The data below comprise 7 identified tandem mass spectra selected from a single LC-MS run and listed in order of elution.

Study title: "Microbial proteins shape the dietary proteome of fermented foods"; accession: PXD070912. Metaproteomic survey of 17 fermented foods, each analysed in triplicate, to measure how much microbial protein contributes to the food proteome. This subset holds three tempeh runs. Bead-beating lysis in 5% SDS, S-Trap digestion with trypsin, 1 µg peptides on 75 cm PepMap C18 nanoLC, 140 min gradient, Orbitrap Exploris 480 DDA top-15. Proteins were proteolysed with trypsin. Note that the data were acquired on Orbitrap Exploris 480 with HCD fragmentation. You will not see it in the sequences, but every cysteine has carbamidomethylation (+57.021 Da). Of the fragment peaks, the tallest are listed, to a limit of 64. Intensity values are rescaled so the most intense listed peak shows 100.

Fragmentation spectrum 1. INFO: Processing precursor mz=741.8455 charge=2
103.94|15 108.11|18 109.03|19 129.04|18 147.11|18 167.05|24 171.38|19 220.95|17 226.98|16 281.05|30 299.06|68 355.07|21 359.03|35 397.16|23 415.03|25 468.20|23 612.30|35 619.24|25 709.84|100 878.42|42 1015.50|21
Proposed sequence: VCHAHPTM(ox)SEAVK [probable]
Chemical formula: C61H99N19O20S2; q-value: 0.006
Peak labels:
m/z 709.84: parent-CH4SO 2+
m/z 878.42: y8
m/z 612.30: y11 2+
m/z 468.20: b4
m/z 397.16: b3
m/z 1015.50: y9
m/z 147.11: y1

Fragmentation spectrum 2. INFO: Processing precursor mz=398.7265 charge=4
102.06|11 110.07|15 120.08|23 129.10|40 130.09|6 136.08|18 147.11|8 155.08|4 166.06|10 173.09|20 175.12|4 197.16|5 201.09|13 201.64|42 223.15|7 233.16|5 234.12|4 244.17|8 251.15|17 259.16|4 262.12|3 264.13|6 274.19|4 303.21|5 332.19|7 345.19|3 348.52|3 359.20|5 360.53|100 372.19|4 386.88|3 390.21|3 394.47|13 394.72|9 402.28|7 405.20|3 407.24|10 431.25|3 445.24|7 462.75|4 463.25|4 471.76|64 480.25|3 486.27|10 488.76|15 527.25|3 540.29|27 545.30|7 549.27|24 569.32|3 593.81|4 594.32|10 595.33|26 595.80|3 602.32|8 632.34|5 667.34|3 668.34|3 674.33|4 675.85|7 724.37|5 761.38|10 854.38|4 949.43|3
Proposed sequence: KLFNLSKEDDVRK [secure]
Chemical formula: C70H118N20O22; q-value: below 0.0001
Peak labels:
m/z 201.64: y3 2+
m/z 129.10: y1-H2O
m/z 120.08: imm F
m/z 488.76: y8 2+
m/z 394.47: parent-NH3 4+
m/z 102.06: imm E
m/z 486.27: b4-NH3
m/z 761.38: y6
m/z 394.72: parent-NH3 4+ isotope
m/z 147.11: y1
m/z 602.32: y10 2+
m/z 545.30: y9 2+
m/z 445.24: y7 2+
m/z 675.85: y11 2+
m/z 402.28: y3
m/z 130.09: y1-NH3
m/z 632.34: y5
m/z 303.21: y2
m/z 372.19: y6-H2O 2+
m/z 593.81: y10-NH3 2+
m/z 259.16: y4 2+
m/z 480.25: y8-NH3 2+
m/z 667.34: y11-NH3 2+
m/z 595.80: b10 2+

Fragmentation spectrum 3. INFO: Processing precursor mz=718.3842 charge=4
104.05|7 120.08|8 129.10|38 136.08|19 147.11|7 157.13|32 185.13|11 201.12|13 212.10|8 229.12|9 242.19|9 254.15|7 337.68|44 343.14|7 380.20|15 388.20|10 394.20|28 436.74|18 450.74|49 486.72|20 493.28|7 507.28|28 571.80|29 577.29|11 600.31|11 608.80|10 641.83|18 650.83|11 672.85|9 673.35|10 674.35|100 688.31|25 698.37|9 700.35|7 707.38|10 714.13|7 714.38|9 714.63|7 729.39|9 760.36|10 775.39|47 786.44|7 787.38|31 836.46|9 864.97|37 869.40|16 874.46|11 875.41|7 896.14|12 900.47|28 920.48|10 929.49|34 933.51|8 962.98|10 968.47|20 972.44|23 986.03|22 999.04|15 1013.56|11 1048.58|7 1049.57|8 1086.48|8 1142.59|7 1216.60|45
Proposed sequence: ALNDHHVLLEGTLLKPNMVTPGSQSAK [secure]
Chemical formula: C125H208N36O39S; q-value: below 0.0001
Peak labels:
m/z 674.35: y7
m/z 450.74: b8 2+
m/z 775.39: y8
m/z 1216.60: y12
m/z 337.68: y7 2+
m/z 129.10: y1-H2O
m/z 864.97: y17 2+
m/z 929.49: y18 2+
m/z 157.13: a2
m/z 787.38: b7
m/z 571.80: b10 2+
m/z 900.47: b8
m/z 394.20: b7 2+
m/z 507.28: b9 2+
m/z 688.31: b6
m/z 986.03: y19 2+
m/z 641.83: b12-H2O 2+
m/z 999.04: b18 2+
m/z 201.12: y2-NH3
m/z 896.14: y25 3+
m/z 577.29: y6
m/z 1013.56: b9
m/z 874.46: y9
m/z 650.83: b12 2+
m/z 185.13: b2
m/z 600.31: b11 2+
m/z 608.80: y12 2+
m/z 388.20: y8 2+
m/z 707.38: b13 2+
m/z 920.48: y18-H2O 2+
m/z 673.35: y13 2+ isotope
m/z 836.46: y16 2+
m/z 714.38: parent-NH3 4+ isotope
m/z 729.39: y14 2+
m/z 672.85: y13 2+
m/z 698.37: b13-H2O 2+
m/z 242.19: LK internal
m/z 212.10: PN internal
m/z 933.51: b17 2+
m/z 343.14: PNM internal
m/z 714.63: parent-NH3 4+ 2nd isotope
m/z 104.05: imm M
m/z 147.11: y1
m/z 714.13: parent-NH3 4+
m/z 1142.59: b10

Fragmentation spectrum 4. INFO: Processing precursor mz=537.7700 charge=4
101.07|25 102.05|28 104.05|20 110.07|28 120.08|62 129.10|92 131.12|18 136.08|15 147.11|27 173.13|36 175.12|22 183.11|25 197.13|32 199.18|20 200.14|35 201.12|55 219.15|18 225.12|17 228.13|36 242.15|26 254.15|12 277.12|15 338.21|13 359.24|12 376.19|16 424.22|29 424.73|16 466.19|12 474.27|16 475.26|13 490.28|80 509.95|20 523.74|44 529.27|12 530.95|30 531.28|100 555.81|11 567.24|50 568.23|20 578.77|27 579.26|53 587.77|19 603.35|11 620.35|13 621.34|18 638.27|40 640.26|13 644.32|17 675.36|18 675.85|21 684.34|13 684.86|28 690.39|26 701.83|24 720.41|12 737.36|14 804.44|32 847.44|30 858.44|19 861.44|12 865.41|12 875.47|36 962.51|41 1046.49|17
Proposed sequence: VFEVSLADLQGDEDHAFKK [probable]
Chemical formula: C96H146N24O32; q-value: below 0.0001
Peak labels:
m/z 129.10: y1-H2O
m/z 120.08: imm F
m/z 579.26: y10-NH3 2+
m/z 523.74: y9 2+
m/z 102.05: imm E
m/z 110.07: imm H
m/z 578.77: y10-H2O 2+
m/z 147.11: y1
m/z 101.07: imm Q
m/z 701.83: y12 2+
m/z 587.77: y10 2+
m/z 219.15: a2
m/z 1046.49: y9
m/z 644.32: y11 2+
m/z 376.19: b3
m/z 737.36: y13 2+
m/z 475.26: b4
m/z 861.44: b8
Likely also present: MEKELINLATMCR (3+, m/z 536.94): y1 175.12, y3 466.19, y4 567.24, y5 638.27, b7 858.44

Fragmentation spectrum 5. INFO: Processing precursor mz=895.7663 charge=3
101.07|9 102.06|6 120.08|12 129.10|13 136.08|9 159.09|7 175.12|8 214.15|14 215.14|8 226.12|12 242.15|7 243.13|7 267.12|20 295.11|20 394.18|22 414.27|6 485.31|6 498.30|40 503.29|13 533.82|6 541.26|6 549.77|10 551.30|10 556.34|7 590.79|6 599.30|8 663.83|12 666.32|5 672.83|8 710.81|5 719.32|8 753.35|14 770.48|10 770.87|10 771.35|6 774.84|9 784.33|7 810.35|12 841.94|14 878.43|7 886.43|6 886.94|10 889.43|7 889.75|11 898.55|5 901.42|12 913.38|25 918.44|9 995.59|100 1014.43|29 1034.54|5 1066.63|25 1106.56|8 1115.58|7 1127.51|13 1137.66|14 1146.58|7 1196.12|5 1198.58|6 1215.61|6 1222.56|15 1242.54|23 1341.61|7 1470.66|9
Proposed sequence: QIFDSRGNPTVEVDLTCSDGTFAR [probable]
Chemical formula: C113H177N33O41S; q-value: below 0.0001
Peak labels:
m/z 1014.43: y9
m/z 913.38: y8
m/z 1242.54: y11
m/z 1222.56: y22 2+
m/z 214.15: a2
m/z 753.35: y7
m/z 1127.51: y10
m/z 663.83: b12-H2O 2+
m/z 901.42: b8-NH3
m/z 120.08: imm F
m/z 889.75: parent-H2O 3+
m/z 886.94: b16 2+
m/z 770.87: b14-H2O 2+
m/z 551.30: y5
m/z 549.77: b10-H2O 2+
m/z 918.44: b8
m/z 101.07: a1
m/z 1470.66: y13
m/z 175.12: y1
m/z 599.30: b11-H2O 2+
m/z 672.83: b12 2+
m/z 242.15: b2
m/z 878.43: b16-NH3 2+
m/z 1341.61: y12
m/z 1198.58: b11-NH3
m/z 1215.61: b11
m/z 102.06: imm E
m/z 666.32: y6

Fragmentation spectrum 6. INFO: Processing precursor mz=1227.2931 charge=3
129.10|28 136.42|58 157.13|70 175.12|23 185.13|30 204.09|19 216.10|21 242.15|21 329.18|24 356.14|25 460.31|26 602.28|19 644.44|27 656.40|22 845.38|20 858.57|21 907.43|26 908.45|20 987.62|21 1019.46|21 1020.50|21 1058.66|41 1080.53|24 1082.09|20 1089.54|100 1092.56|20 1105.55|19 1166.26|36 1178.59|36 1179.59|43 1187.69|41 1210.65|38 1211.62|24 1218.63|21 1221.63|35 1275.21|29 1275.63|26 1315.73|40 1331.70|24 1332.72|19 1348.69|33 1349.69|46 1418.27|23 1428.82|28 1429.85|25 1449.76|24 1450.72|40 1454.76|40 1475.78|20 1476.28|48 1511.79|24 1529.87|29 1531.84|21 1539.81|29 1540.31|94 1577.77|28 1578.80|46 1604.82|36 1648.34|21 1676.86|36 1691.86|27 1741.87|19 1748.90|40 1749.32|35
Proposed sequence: AIGSGSEGADSSLQEQYNKDLTLQEAETIALSILK [secure]
Chemical formula: C157H259N41O60; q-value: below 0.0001
Peak labels:
m/z 1540.31: y28 2+ isotope
m/z 157.13: a2
m/z 1476.28: y26 2+ isotope
m/z 1058.66: y10
m/z 1187.69: y11
m/z 1315.73: y12
m/z 1210.65: y21 2+
m/z 1221.63: parent-NH3 3+
m/z 185.13: b2
m/z 1529.87: y14
m/z 1539.81: y28 2+
m/z 129.10: y1-H2O
m/z 1428.82: y13
m/z 644.44: y6
m/z 460.31: y4
m/z 329.18: b4
m/z 1418.27: y25 2+
m/z 858.57: y8
m/z 1019.46: b20 2+
m/z 987.62: y9
m/z 242.15: b3
m/z 1082.09: y19 2+
m/z 1475.78: y26 2+
m/z 602.28: b7

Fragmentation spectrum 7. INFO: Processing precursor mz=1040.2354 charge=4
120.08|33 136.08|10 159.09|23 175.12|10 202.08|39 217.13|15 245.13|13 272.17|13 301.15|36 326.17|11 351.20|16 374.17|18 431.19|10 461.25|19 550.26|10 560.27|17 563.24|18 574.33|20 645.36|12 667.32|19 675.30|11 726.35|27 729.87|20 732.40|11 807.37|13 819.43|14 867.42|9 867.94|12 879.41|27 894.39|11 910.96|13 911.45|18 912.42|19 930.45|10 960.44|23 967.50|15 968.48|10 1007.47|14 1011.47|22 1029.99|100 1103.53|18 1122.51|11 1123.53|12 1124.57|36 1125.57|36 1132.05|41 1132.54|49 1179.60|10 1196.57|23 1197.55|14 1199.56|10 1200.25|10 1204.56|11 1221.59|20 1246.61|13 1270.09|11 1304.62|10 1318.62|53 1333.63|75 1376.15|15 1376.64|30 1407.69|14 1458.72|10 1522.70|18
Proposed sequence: SNVFDPFSLDVWDPFEGFPFSTGHVPSSGGESSAIANTR [secure]
Chemical formula: C188H265N47O61; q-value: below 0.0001
Peak labels:
m/z 1029.99: y21 2+
m/z 1333.63: y14
m/z 1318.62: y26 2+
m/z 1132.54: y12-NH3
m/z 1132.05: y23 2+
m/z 202.08: b2
m/z 301.15: b3
m/z 120.08: imm F
m/z 879.41: y26 3+
m/z 159.09: imm W
m/z 1196.57: y24 2+
m/z 1221.59: b11
m/z 574.33: y5
m/z 667.32: y14 2+
m/z 461.25: y4
m/z 374.17: PFE internal
m/z 1522.70: b13
m/z 563.24: b5
m/z 1103.53: y22 2+
m/z 560.27: PFSLD internal
m/z 1376.15: y27 2+
m/z 217.13: PF-CO internal
m/z 1007.47: b9
m/z 819.43: y8
m/z 807.37: b7
m/z 245.13: PF internal
m/z 645.36: y6
m/z 1123.53: y23-NH3 2+
m/z 732.40: y7
m/z 1122.51: b10
m/z 1270.09: y25 2+
m/z 1204.56: b11-NH3
m/z 894.39: b8
m/z 431.19: b4-NH3
m/z 930.45: y9-H2O
m/z 175.12: y1